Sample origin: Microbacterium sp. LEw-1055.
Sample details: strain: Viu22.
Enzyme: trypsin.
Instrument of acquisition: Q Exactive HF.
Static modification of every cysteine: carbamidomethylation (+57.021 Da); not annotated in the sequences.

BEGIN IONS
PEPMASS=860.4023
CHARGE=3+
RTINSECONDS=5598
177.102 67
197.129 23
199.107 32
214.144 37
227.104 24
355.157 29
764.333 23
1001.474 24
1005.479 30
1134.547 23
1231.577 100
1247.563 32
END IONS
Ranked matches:
#1 GFTQDDSHLFVTPEQLEEETTR (60%)
Measured neutral mass: 2578.185 Da
Labelled peaks:
a2+ 177.102
int TP 199.107
int PEQ 355.157
y6+ 764.333
y8+ 1005.479
y10+ 1231.577
b11+ 1247.563